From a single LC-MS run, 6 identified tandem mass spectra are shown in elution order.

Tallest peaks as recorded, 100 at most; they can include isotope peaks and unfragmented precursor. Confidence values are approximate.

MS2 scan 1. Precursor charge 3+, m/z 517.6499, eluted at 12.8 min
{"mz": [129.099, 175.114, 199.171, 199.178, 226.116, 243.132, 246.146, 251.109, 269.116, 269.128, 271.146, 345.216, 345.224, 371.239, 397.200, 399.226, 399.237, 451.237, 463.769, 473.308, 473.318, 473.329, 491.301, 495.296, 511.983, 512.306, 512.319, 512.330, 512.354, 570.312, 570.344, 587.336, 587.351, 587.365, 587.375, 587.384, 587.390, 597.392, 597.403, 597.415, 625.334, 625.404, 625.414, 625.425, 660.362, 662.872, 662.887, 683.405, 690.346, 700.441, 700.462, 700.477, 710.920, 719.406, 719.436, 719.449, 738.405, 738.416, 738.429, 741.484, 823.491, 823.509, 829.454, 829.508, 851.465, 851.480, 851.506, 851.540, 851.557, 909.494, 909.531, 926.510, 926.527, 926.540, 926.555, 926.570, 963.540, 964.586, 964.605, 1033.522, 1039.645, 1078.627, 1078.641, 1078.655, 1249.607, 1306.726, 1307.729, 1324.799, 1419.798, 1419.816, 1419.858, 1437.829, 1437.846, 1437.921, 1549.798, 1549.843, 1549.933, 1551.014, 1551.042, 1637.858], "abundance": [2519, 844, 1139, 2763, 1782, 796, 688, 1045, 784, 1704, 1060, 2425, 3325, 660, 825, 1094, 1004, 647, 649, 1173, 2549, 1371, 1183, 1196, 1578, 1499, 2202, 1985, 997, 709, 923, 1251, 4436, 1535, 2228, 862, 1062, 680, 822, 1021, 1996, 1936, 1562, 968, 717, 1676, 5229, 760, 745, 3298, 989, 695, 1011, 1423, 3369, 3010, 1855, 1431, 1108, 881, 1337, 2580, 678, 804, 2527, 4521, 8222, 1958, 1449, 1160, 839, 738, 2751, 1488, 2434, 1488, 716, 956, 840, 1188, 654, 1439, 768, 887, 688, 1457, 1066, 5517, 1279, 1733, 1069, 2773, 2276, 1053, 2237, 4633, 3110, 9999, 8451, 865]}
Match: LIERIPELNKVAR
Reliability: firm
PTMs: none
Matched intensity: 35%
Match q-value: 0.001
Residues the ladder does not order: E3-R4, V11-A12
Assignments: 175.11 y1 | 199.18 a2 | 345.22 y3 | 399.24 int(IER) | 463.77 y8²⁺ | 473.32 y4 | 495.30 b4-NH3 | 511.98 parent-NH3³⁺ | 512.32 b4 | 570.34 y5-NH3 | 587.37 y5 | 597.40 a5 | 625.40 b5 | 662.89 y11²⁺ | 683.41 y6-NH3 | 700.44 y6 | 710.92 y12-NH3²⁺ | 719.44 y12²⁺ | 823.51 a7 | 829.51 y7 | 851.51 b7 | 909.53 y8-NH3 | 926.54 y8 | 964.59 b8 | 1039.65 y9 | 1078.63 b9 | 1306.73 y11-H2O | 1307.73 y11-H2O+i | 1324.80 y11 | 1419.86 y12-H2O | 1437.85 y12

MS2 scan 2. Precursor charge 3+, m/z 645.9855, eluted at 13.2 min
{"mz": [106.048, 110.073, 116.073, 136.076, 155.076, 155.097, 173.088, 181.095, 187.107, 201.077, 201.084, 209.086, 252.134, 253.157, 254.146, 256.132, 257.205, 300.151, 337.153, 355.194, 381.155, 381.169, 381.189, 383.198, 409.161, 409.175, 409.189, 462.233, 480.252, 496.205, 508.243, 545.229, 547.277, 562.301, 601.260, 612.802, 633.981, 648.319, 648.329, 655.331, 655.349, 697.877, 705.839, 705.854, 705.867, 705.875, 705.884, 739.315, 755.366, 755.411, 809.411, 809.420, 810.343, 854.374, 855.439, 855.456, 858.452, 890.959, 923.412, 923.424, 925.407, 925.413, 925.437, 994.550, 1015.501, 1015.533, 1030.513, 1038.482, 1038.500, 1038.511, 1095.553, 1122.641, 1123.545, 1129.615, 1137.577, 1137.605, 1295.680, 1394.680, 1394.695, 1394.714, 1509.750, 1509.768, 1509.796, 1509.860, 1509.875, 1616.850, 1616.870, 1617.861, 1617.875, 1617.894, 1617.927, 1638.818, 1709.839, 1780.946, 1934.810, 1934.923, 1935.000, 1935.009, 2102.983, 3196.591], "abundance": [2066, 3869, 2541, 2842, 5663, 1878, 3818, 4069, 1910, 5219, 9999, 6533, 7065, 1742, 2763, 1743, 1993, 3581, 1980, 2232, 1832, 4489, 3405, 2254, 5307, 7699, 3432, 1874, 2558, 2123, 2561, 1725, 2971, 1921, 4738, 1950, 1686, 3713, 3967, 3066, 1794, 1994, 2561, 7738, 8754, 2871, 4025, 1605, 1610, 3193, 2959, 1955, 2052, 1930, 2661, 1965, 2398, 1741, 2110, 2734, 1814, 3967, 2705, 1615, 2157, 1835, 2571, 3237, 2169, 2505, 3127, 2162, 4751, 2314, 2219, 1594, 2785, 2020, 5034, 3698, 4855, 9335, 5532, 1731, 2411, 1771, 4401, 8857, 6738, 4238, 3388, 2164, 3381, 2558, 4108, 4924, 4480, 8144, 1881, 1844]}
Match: EPAEVTATVLASRDDHGAP
Reliability: firm
PTMs: none
Matched intensity: 20%
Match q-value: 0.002
Residues the ladder does not order: E1-P2, A7-T8, S12-D14, H16-G17
Assignments: 110.07 Imm-H | 116.07 y1 | 187.11 y2 | 300.15 int(AEV) | 381.16 int(DHGA) | 381.19 y4 | 409.18 b4-H2O | 496.21 y5 | 508.24 b5-H2O | 655.33 y13²⁺ | 705.85 y14²⁺ | 854.37 y8 | 855.44 y17²⁺ | 925.41 y9 | 1038.50 y10 | 1137.58 y11 | 1509.77 y15 | 1638.82 y16 | 1709.84 y17

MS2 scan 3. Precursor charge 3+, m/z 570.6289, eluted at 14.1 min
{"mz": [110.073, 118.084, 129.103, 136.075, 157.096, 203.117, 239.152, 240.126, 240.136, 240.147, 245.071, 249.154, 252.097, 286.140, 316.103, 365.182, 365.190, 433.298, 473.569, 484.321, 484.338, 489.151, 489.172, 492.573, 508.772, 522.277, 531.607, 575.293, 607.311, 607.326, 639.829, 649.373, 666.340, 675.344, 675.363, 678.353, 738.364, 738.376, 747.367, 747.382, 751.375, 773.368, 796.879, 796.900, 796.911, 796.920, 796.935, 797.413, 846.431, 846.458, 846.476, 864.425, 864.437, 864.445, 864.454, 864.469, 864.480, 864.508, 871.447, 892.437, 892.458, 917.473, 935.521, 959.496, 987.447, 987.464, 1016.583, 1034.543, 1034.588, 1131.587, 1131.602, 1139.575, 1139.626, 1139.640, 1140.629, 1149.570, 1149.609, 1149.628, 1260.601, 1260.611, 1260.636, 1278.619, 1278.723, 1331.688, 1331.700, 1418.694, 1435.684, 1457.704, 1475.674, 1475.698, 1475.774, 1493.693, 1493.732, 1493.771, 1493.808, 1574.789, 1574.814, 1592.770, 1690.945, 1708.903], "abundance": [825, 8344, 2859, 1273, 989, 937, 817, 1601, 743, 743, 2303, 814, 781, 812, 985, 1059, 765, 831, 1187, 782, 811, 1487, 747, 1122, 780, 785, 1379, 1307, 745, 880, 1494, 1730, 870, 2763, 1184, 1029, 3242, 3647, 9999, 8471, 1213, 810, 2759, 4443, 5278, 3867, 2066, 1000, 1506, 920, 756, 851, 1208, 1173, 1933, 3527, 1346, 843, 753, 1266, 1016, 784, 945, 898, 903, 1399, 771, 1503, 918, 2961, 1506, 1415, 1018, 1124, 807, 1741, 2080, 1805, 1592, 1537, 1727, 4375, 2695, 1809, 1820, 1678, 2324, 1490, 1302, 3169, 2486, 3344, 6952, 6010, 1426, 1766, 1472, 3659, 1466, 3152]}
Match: EKELNHLAVDEASGVV
Reliability: firm
PTMs: none
Matched intensity: 43%
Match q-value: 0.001
Residues the ladder does not order: E1-H6, S13-G14
Assignments: 110.07 Imm-H | 118.08 y1 | 129.10 int(GV-CO) | 157.10 int(GV) | 240.14 b2-H2O | 286.14 int(AVD) | 365.19 int(LNH) | 508.77 b9-H2O²⁺ | 575.29 b10²⁺ | 639.83 b11²⁺ | 666.34 b12-H2O²⁺ | 675.34 b12²⁺ | 738.36 b14-H2O²⁺ | 747.37 b14²⁺ | 751.38 b6 | 796.90 b15²⁺ | 846.43 y9 | 846.46 b7-H2O | 864.45 b7 | 917.47 b8-H2O | 935.52 b8 | 959.50 y10 | 1016.58 b9-H2O | 1034.54 b9 | 1131.59 b10-H2O | 1149.61 b10 | 1260.61 b11-H2O | 1278.62 b11 | 1331.69 b12-H2O | 1418.69 b13-H2O | 1435.68 y14-NH3 | 1475.70 b14-H2O | 1493.73 b14 | 1574.79 b15-H2O | 1592.77 b15

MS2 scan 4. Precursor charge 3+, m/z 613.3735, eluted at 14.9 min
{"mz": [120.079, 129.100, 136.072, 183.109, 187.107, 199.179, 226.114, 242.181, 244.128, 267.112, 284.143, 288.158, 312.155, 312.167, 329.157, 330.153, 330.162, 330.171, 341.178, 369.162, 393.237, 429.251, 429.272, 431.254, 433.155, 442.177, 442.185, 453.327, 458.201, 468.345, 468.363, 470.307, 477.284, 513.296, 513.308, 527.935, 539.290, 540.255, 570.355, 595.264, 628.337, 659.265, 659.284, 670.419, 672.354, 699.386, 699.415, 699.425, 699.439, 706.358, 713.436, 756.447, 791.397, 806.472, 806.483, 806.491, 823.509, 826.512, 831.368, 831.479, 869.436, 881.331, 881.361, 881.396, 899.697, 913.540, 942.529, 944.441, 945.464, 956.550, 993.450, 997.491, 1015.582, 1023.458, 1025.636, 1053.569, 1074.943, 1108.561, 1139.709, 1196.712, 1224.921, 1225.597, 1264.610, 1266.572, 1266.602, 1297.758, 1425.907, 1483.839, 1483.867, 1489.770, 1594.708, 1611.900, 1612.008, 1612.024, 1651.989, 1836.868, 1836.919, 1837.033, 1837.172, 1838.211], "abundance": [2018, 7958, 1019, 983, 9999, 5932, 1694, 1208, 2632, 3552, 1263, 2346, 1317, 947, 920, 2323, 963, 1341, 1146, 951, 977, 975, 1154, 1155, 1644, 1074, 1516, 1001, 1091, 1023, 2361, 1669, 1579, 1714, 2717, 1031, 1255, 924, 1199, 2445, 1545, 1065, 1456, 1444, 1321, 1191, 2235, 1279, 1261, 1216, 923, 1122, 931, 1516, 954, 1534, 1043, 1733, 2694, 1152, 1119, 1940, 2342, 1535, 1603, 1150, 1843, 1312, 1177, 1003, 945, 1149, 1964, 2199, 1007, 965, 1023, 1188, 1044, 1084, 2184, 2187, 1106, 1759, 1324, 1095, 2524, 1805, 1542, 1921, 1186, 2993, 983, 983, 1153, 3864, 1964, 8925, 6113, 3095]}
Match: IIKLIDTVKDPVSKTPA
Reliability: good
PTMs: none
Matched intensity: 20%
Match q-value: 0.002
Residues the ladder does not order: I5-V8, K9-D10, P11-K14, P16-A17
Assignments: 187.11 y2 | 199.18 a2 | 288.16 y3 | 468.36 b4 | 570.36 b10²⁺ | 699.42 y7 | 806.47 y15²⁺ | 826.51 b15²⁺ | 942.53 y9 | 1139.71 b10 | 1483.84 y14 | 1611.90 y15 | 1651.99 b15

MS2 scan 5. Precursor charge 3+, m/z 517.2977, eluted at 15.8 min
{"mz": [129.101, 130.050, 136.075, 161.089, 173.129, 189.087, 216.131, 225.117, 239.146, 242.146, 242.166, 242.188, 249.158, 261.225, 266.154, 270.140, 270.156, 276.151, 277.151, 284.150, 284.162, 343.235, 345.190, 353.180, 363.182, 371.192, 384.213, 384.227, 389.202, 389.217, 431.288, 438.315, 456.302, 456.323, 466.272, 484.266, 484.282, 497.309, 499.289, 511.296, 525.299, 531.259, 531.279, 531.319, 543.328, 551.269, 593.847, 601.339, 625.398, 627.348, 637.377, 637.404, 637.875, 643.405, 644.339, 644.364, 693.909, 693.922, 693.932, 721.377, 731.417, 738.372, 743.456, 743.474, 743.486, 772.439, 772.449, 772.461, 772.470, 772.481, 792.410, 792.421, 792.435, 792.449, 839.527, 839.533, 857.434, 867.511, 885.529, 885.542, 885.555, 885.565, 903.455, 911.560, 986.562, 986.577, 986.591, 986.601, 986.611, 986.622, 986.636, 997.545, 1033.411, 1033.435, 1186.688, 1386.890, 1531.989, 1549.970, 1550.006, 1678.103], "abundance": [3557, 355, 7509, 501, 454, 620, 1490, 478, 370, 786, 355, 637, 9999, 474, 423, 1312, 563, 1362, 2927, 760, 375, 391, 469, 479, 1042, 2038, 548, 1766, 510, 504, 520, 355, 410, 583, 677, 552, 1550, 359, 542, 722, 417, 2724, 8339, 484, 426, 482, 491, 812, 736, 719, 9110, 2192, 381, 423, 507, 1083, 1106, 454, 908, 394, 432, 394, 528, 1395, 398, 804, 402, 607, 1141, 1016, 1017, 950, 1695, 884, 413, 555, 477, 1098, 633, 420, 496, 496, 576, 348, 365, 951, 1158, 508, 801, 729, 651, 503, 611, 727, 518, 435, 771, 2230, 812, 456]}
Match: YLSTVTIKIPASKE
Reliability: firm
PTMs: none
Matched intensity: 50%
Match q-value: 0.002
Residues the ladder does not order: P10-A11, K13-E14
Assignments: 130.05 y1-H2O | 136.08 Imm-Y | 161.09 int(ST-CO) | 189.09 int(ST) | 216.13 int(SK) | 242.19 int(IK) | 249.16 a2 | 276.15 y2 | 277.15 b2 | 343.24 int(TIK) | 345.19 y3-H2O | 363.18 y3 | 384.23 int(PASK) | 389.20 int(STVT) | 511.30 parent-H2O³⁺ | 531.28 y5 | 543.33 y10²⁺ | 593.85 y11²⁺ | 627.35 y6-NH3 | 637.38 y12²⁺ | 637.88 y12²⁺+i | 644.36 y6 | 693.91 y13²⁺ | 772.46 y7 | 867.51 y8-H2O | 885.54 y8 | 986.59 y9 | 1186.69 y11

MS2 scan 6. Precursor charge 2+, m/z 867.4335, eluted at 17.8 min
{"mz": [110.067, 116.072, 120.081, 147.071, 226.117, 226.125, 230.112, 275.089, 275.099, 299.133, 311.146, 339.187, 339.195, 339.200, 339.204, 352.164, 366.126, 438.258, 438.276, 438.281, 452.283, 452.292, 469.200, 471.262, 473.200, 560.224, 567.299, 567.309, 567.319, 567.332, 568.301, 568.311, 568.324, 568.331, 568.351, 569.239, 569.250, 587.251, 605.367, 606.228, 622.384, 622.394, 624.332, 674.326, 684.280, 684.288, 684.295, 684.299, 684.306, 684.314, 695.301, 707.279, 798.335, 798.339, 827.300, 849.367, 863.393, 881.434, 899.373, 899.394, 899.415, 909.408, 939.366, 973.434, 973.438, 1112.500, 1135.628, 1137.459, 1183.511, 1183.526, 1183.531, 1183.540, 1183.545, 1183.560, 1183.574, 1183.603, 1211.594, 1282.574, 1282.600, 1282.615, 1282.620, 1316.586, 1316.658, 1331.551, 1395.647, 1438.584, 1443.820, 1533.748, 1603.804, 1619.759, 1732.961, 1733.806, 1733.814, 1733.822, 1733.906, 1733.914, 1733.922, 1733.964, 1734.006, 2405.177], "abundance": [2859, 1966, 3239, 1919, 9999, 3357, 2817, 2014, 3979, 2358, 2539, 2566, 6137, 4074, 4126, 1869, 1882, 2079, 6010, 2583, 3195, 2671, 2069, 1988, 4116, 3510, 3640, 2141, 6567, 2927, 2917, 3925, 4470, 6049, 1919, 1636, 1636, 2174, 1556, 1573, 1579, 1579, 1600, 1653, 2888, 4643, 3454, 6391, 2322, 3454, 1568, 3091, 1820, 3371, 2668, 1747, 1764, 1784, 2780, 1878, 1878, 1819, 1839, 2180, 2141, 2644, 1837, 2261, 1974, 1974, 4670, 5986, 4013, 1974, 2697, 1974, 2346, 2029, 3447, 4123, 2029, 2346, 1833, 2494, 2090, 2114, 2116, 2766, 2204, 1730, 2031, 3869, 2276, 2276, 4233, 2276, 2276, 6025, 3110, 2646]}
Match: IPQLVANVTNPNSTEH
Reliability: good
PTMs: none
Matched intensity: 15%
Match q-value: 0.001
Residues the ladder does not order: I1-Q3, N7-V8, S13-H16
Assignments: 339.20 b3 | 452.28 b4 | 473.20 y4 | 569.24 y5-H2O | 587.25 y5 | 605.37 b6-NH3 | 622.39 b6 | 684.30 y6 | 798.34 y7 | 899.39 y8 | 1112.50 y10 | 1183.53 y11 | 1282.60 y12 | 1733.91 parent

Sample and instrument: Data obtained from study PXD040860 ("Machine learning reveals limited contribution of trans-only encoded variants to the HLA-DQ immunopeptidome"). Species: Homo sapiens. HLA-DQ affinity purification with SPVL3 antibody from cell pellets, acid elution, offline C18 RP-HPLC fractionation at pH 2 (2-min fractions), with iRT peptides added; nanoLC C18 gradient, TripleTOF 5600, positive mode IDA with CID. Experimental condition: run type: fraction series; strain: IHW09060; material: HLA-homozygous B lymphoblastoid cells; medium: RPMI with 15% fetal bovine serum and sodium pyruvate; extract: HLA-DQ-bound peptides (SPVL3 antibody affinity eluate); fraction: RP-HPLC fraction 20. Undigested sample; no protease applied. Mass spectrometer: TripleTOF 5600.